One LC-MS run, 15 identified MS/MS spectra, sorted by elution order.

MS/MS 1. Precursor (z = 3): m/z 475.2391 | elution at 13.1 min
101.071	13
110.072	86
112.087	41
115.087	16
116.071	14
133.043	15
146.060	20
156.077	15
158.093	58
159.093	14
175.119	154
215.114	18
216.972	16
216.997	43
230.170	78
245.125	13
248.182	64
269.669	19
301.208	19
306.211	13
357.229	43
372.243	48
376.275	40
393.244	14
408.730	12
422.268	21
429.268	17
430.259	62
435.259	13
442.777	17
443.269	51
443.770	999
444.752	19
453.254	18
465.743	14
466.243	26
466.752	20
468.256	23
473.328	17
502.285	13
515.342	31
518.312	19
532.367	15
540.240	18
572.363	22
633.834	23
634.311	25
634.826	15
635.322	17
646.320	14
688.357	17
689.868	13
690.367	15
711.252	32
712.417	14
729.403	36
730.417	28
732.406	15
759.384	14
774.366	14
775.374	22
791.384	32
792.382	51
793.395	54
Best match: (+229.16)-RLVDC(+57.02)C(+57.02)SER [85%]
Monoisotopic mass: 1422.6911 Da
Error: +3.1 ppm
Bonds covered: 2 of 8
Species: Rattus norvegicus
Observed mass: 1422.695 Da
Annotated peaks:
- y(1), 175.119
- tag ion, 230.170
- y(1)-NH3, 158.093
- b(4)++, 357.229
- Imm-R-NH3, 112.087
- y(5), 711.252
- Imm-C(cam), 133.043

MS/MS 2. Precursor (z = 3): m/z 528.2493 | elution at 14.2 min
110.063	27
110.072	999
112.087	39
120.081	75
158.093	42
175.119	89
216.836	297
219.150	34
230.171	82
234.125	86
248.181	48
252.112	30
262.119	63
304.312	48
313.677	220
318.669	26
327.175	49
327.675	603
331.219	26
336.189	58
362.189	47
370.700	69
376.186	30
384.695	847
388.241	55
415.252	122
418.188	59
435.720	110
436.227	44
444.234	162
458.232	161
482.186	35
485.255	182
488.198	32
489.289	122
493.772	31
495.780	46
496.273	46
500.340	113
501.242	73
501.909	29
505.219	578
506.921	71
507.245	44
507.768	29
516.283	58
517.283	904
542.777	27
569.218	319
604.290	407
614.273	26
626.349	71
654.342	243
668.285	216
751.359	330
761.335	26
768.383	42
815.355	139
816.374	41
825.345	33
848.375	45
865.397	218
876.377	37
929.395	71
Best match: (+229.16)-TGEHNFVSC(+57.02)M(+15.99)R [99%]
Monoisotopic mass: 1581.7231 Da
Error: +1.9 ppm
Bonds covered: 9 of 10
Observed mass: 1581.726 Da
Annotated peaks:
- Imm-H, 110.072
- b(3), 517.283
- b(5)++, 384.695
- b(4)++, 327.675
- y(4)-CH4SO, 505.219
- y(5)-CH4SO, 604.290
- b(5)-NH3, 751.359
- y(4), 569.218
- b(4), 654.342
- y(7)-CH4SO, 865.397
- y(5), 668.285
- b(6)++, 458.232
- y(6), 815.355
- a(3), 489.289
- y(1), 175.119
- NF-CO internal, 234.125
- tag ion, 230.171
- Imm-F, 120.081
- a(4), 626.349
- y(7), 929.395
- NF internal, 262.119
- y(3)-CH4SO, 418.188
- b(2), 388.241
- y(1)-NH3, 158.093
- b(5), 768.383
- Imm-R-NH3, 112.087
- y(3), 482.186
- HN internal, 252.112
- b(5)-NH3++, 376.186
- b(7)++, 507.768
- b(1), 331.219
- b(4)-H2O++, 318.669

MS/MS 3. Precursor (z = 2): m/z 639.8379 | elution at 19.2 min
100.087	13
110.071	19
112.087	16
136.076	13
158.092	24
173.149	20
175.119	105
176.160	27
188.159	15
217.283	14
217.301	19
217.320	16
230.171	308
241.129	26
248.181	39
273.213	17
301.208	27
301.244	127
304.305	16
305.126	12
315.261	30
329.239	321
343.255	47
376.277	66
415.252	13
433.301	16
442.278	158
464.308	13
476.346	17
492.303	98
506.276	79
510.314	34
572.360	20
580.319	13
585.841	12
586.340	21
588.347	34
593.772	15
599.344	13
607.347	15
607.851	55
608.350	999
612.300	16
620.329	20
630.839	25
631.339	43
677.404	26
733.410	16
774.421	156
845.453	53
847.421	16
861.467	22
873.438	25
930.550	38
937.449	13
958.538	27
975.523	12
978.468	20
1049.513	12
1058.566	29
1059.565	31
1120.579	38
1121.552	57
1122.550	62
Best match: (+229.16)-AMTSLQNER [90%]
Monoisotopic mass: 1277.6601 Da
Error: +0.9 ppm
Bonds covered: 7 of 8
Species: Rattus norvegicus
Observed mass: 1277.661 Da
Annotated peaks:
- tag ion, 230.171
- y(1), 175.119
- b(1), 301.208
- precursor-H2O++, 630.839
- y(1)-NH3, 158.092
- b(6), 861.467
- y(8), 978.468
- b(4), 620.329
- a(1), 273.213
- Imm-R-NH3, 112.087
- y(7), 847.421
- b(5), 733.410
- b(7), 975.523

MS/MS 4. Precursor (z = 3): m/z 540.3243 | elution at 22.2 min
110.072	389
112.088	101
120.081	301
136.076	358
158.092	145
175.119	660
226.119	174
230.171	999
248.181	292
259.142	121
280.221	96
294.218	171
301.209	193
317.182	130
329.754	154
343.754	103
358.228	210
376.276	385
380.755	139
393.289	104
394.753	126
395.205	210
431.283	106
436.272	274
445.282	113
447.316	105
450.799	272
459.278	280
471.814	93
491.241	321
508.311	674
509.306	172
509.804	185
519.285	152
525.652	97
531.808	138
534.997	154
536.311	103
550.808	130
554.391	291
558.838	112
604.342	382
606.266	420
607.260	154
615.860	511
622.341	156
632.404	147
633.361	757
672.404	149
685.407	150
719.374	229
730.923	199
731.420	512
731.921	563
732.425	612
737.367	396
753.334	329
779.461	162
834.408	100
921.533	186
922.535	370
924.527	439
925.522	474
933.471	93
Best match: (+229.16)-K(+229.16)VVDDTNITR [99%]
Monoisotopic mass: 1617.9456 Da
Error: +3.4 ppm
Bonds covered: 9 of 9
Species: Rattus norvegicus
Observed mass: 1617.951 Da
Annotated peaks:
- tag ion, 230.171
- b(5)++, 508.311
- y(1), 175.119
- b(7)++, 615.860
- y(5), 604.342
- b(4)++, 450.799
- y(6), 719.374
- b(1)++, 294.218
- b(8)++, 672.404
- y(1)-NH3, 158.092
- y(2)-NH3, 259.142
- b(6)++, 558.838
- b(3)++, 393.289
- b(2)++, 343.754
- Imm-R-NH3, 112.088
- y(7), 834.408
- y(8), 933.471

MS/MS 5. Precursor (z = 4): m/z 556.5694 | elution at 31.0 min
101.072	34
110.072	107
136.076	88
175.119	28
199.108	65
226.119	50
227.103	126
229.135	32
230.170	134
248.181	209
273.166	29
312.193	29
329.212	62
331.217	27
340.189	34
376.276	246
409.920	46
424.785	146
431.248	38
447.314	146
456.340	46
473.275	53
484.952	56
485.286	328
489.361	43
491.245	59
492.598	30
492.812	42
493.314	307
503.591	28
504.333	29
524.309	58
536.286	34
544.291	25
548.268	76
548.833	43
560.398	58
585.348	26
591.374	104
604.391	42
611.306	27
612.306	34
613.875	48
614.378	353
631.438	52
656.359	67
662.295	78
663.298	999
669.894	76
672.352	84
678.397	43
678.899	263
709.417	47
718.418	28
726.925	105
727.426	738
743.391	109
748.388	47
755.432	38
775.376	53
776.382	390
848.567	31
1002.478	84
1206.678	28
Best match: (+229.16)-EQGQAPITPQQGQALAK(+229.16) [90%]
Monoisotopic mass: 2222.2425 Da
Error: +2.7 ppm
Bonds covered: 8 of 16
Observed mass: 2222.248 Da
Annotated peaks:
- y(1), 376.276
- y(2), 447.314
- tag ion, 230.170
- b(5), 743.391
- b(4), 672.352
- y(3), 560.398
- y(4), 631.438
- Imm-Q, 101.072
- a(1), 331.217
- y(9)++, 585.348
- b(3), 544.291

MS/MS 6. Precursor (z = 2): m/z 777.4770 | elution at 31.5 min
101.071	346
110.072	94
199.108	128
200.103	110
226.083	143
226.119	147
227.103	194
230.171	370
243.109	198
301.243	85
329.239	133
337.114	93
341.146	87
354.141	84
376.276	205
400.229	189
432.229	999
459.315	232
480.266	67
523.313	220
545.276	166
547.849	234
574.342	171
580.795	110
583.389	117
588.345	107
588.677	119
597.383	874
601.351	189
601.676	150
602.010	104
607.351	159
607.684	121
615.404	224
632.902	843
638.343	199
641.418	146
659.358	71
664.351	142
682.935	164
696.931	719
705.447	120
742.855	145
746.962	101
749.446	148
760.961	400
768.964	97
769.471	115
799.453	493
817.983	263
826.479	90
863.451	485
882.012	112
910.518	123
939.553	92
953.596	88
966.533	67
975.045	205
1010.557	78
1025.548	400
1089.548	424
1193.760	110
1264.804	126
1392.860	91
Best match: (+229.16)-VTGNPQLPAAK(+229.16) [90%]
Monoisotopic mass: 1552.9343 Da
Error: +3.3 ppm
Bonds covered: 4 of 10
Observed mass: 1552.939 Da
Annotated peaks:
- tag ion, 230.171
- Imm-Q, 101.071
- a(3), 459.315
- y(4), 615.404
- y(1), 376.276
- b(4), 601.351
- b(1), 329.239
- precursor-NH3++ iso1, 769.471
- precursor-NH3++, 768.964
- b(7), 939.553
- y(7), 953.596
- a(1), 301.243

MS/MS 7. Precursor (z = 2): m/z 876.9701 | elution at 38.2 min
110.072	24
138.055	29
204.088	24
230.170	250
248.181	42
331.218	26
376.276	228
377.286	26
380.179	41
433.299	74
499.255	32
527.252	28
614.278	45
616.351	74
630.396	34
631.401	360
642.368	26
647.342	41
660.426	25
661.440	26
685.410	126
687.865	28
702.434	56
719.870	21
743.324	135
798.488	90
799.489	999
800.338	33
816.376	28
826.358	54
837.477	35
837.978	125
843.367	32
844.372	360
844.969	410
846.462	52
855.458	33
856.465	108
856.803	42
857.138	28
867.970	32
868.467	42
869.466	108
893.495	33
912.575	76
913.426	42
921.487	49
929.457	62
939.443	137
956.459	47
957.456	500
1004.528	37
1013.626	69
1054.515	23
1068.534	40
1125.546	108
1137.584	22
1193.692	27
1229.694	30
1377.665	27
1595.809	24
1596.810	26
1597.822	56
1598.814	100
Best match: (+229.16)-TLGDTGFM(+15.99)PPDK(+229.16) [90%]
Monoisotopic mass: 1751.9170 Da
Error: +4.9 ppm
Bonds covered: 5 of 11
Species: Rattus norvegicus
Observed mass: 1751.926 Da
Annotated peaks:
- precursor-CH4SO++, 844.969
- tag ion, 230.170
- y(1), 376.276
- y(4), 685.410
- b(4), 616.351
- b(7), 921.487
- precursor-H2O++ iso1, 868.467
- b(8), 1068.534
- b(8)-CH4SO, 1004.528
- a(7), 893.495
- precursor-H2O++, 867.970
- b(11), 1377.665
- b(1), 331.218
- y(8), 1137.584

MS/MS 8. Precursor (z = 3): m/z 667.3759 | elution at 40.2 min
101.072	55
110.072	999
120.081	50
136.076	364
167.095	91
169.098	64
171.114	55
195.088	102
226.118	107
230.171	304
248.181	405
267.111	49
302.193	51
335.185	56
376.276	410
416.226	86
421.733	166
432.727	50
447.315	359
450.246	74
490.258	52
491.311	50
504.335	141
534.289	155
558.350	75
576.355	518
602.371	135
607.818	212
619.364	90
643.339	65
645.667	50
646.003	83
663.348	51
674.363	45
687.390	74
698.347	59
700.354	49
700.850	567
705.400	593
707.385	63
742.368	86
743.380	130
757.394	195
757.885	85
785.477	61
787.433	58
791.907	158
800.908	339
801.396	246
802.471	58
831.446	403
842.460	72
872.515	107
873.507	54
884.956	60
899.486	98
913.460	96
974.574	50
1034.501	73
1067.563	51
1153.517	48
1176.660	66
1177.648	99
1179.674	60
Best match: (+229.16)-ALGSLGGSPSLPDQDK(+229.16) [90%]
Monoisotopic mass: 1999.0992 Da
Error: +3.3 ppm
Bonds covered: 7 of 15
Species: Rattus norvegicus
Observed mass: 1999.106 Da
Annotated peaks:
- y(1), 376.276
- y(5), 831.446
- tag ion, 230.171
- b(8), 872.515
- y(3), 619.364
- y(5)++, 416.226
- b(4), 558.350
- b(7), 785.477
- Imm-Q, 101.072
- y(2), 491.311

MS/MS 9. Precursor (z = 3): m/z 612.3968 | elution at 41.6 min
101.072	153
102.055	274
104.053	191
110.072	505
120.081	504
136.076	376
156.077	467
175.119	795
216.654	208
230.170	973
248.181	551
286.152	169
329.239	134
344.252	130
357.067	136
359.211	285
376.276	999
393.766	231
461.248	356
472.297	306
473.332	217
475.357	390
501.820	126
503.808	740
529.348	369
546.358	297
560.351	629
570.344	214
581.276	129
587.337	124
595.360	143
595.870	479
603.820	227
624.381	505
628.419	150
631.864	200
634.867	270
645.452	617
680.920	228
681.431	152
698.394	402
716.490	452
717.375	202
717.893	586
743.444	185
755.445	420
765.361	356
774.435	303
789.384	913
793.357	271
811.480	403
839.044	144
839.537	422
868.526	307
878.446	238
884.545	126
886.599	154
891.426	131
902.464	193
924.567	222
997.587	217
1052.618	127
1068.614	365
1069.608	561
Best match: (+229.16)-K(+229.16)GAAYGLAGLVK(+229.16) [99%]
Monoisotopic mass: 1834.1649 Da
Error: +2.0 ppm
Bonds covered: 8 of 11
Observed mass: 1834.169 Da
Annotated peaks:
- y(1), 376.276
- tag ion, 230.170
- b(6)++, 503.808
- b(7)++, 560.351
- y(4), 645.452
- b(9)++, 624.381
- b(8)++, 595.870
- y(5), 716.490
- Imm-Y, 136.076
- b(4)++, 393.766
- b(10)++, 680.920
- y(7), 886.599
- y(4)-NH3, 628.419

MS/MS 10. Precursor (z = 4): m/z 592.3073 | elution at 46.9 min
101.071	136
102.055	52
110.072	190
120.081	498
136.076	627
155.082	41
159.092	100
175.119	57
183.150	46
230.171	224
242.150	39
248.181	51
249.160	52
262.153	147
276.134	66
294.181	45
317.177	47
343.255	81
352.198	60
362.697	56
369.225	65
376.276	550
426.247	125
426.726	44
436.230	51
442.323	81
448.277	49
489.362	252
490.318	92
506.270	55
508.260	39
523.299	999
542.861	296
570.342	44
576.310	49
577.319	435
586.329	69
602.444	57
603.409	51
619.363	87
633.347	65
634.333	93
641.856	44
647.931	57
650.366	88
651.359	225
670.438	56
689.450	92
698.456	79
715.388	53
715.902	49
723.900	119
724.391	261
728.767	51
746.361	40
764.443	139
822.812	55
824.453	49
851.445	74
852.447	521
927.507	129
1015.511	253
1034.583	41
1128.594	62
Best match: (+229.16)-WNTDNTLGTEISWENK(+229.16) [90%]
Monoisotopic mass: 2365.1956 Da
Error: +1.9 ppm
Bonds covered: 4 of 15
Species: Rattus norvegicus
Observed mass: 2365.200 Da
Annotated peaks:
- y(1), 376.276
- tag ion, 230.171
- Imm-W, 159.092
- y(2), 490.318
- y(3), 619.363
- Imm-E, 102.055
- b(4), 746.361

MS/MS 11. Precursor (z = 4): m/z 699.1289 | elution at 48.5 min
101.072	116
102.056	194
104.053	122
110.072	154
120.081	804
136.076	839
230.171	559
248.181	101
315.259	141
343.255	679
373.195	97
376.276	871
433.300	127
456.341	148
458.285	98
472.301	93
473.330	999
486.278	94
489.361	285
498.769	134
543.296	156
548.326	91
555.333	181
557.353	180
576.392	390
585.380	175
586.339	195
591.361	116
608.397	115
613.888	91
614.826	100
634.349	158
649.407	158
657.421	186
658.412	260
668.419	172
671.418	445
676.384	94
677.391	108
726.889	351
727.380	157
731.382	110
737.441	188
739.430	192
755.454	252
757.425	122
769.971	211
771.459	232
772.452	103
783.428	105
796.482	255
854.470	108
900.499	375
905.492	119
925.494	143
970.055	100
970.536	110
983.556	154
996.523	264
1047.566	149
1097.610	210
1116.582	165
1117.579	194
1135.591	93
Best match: (+229.16)-LPDLSLDNMIGQSAIAGEEHPK(+229.16) [99%]
Monoisotopic mass: 2792.4784 Da
Error: +2.9 ppm
Bonds covered: 14 of 21
Species: Rattus norvegicus
Observed mass: 2792.486 Da
Annotated peaks:
- y(2), 473.330
- y(1), 376.276
- b(1), 343.255
- tag ion, 230.171
- y(12)++, 726.889
- y(7), 996.523
- b(5), 755.454
- b(8), 1097.610
- Imm-E, 102.056
- y(4), 739.430
- b(5)-H2O, 737.441
- b(3), 555.333
- b(4), 668.419
- y(10)++, 634.349
- b(7), 983.556
- Imm-H, 110.072
- y(6), 925.494
- a(1), 315.259
- y(7)++, 498.769
- Imm-M, 104.053
- Imm-Q, 101.072
- y(13)++, 783.428

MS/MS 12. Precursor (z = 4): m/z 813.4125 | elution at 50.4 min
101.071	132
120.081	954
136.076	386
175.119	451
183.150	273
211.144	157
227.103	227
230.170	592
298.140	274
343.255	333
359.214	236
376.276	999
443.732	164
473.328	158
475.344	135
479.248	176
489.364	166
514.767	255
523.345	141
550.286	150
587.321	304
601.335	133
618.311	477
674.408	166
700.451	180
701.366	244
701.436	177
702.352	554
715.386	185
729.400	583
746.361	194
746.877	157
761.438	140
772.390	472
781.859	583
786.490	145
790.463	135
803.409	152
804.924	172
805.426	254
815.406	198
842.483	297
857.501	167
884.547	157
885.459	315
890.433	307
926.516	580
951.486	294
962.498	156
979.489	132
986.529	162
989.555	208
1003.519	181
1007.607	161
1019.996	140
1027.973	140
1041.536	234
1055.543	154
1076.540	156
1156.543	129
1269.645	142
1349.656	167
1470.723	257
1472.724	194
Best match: (+229.16)-IC(+57.02)DPGLTSFEPEALGNLVEGM(+15.99)DFHK(+229.16) [90%]
Monoisotopic mass: 3249.6092 Da
Error: +3.6 ppm
Bonds covered: 8 of 24
Observed mass: 3249.621 Da
Annotated peaks:
- y(1), 376.276
- Imm-F, 120.081
- tag ion, 230.170
- b(3), 618.311
- b(5), 772.390
- b(1), 343.255
- b(6), 885.459
- y(15)++, 951.486
- PEA internal, 298.140
- b(10), 1349.656
- b(7), 986.529
- b(8)-H2O, 1055.543
- y(6), 979.489

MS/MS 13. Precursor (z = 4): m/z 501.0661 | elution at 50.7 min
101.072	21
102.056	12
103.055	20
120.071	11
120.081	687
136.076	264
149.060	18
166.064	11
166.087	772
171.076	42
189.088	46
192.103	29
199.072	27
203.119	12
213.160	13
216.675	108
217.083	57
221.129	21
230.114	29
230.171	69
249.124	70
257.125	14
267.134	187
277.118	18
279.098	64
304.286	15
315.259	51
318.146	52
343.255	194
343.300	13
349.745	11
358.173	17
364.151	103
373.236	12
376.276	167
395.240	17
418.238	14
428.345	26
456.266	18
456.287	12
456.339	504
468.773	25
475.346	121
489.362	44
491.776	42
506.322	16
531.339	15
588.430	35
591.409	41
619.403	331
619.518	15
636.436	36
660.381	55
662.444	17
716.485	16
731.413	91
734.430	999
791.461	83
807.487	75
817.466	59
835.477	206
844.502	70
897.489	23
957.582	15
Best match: (+229.16)-ITSEALLVTQQLVK(+229.16) [90%]
Monoisotopic mass: 2000.2287 Da
Error: +3.3 ppm
Bonds covered: 10 of 13
Species: Rattus norvegicus
Observed mass: 2000.235 Da
Annotated peaks:
- b(1), 343.255
- y(1), 376.276
- y(2), 475.346
- b(5), 731.413
- b(6), 844.502
- tag ion, 230.171
- b(4), 660.381
- a(1), 315.259
- y(3), 588.430
- Imm-Q, 101.072
- y(10)-H2O++, 662.444
- y(4), 716.485
- b(7), 957.582
- b(3), 531.339
- Imm-E, 102.056

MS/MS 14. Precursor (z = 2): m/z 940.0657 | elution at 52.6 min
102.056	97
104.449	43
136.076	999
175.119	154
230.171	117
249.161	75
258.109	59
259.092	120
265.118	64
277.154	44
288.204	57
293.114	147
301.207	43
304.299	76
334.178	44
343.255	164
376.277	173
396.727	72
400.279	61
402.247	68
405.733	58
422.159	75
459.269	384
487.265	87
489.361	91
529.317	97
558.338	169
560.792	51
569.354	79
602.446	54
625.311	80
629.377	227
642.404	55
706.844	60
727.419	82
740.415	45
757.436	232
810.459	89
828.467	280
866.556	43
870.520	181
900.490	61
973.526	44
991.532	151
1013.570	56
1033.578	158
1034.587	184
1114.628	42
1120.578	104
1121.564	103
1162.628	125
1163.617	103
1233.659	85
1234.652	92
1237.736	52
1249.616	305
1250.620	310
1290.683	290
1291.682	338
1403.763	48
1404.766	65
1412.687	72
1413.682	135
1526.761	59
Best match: (+229.16)-AVEIEELTYIIK(+229.16) [99%]
Monoisotopic mass: 1878.1120 Da
Error: +2.6 ppm
Bonds covered: 10 of 11
Species: Rattus norvegicus
Observed mass: 1878.117 Da
Annotated peaks:
- Imm-Y, 136.076
- y(1), 376.277
- tag ion, 230.171
- Imm-E, 102.056
- b(3), 529.317
- y(2), 489.361
- b(2), 400.279
- b(6), 900.490
- b(7), 1013.570
- b(4), 642.404
- y(3), 602.446
- y(8), 1237.736
- b(1), 301.207
- y(5), 866.556
- b(8), 1114.628
Probable second peptide in the scan: (+229.16)-LPEGTTYEEYLGAEYLQAVGNIR (3+), giving y(1) 175.119, y(2) 288.204, y(3) 402.247, y(4) 459.269, y(5) 558.338, b(3) 569.354, y(6) 629.377, b(5) 727.419, y(7) 757.436, b(6) 828.467, y(8) 870.520, b(7) 991.532, y(9) 1033.578, b(8) 1120.578, y(10) 1162.628, y(11) 1233.659, b(9) 1249.616, y(12) 1290.683, y(13) 1403.763, b(10) 1412.687

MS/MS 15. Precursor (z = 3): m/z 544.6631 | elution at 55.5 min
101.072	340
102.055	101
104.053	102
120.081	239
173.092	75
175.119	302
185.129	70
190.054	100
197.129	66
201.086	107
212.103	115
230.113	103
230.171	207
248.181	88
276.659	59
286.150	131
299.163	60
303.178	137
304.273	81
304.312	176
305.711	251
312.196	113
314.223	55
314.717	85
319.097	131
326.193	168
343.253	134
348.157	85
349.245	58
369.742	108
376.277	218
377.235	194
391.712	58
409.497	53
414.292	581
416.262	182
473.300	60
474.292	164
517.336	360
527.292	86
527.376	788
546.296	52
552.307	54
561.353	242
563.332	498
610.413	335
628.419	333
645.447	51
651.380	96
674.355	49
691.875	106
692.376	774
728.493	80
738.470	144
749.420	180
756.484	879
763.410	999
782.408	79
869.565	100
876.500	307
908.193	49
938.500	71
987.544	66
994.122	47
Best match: (+229.16)-LALTQLAEFLQR [99%]
Monoisotopic mass: 1630.9609 Da
Error: +4.0 ppm
Bonds covered: 11 of 11
Observed mass: 1630.967 Da
Annotated peaks:
- y(6), 763.410
- b(5), 756.484
- b(3), 527.376
- y(5), 692.376
- b(2), 414.292
- y(4), 563.332
- Imm-Q, 101.072
- b(4)-H2O, 610.413
- b(4), 628.419
- y(7), 876.500
- y(1), 175.119
- Imm-F, 120.081
- tag ion, 230.171
- y(3), 416.262
- b(5)-H2O, 738.470
- y(2), 303.178
- b(1), 343.253
- y(2)-NH3, 286.150
- TQ-H2O internal, 212.103
- AE internal, 201.086
- TQ internal, 230.113
- Imm-E, 102.055
- b(6), 869.565
- AEF internal, 348.157
- AE-CO internal, 173.092
- AL internal, 185.129

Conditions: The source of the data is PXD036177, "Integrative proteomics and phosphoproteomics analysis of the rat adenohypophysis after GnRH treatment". This one is from Rattus norvegicus. Recorded for this sample: material: adenohypophysis; multiplexed conditions: negative control and GnRH (gonadorelin) treated. The digest was prepared with trypsin. MS instrument: Q Exactive HF | fragmentation: HCD.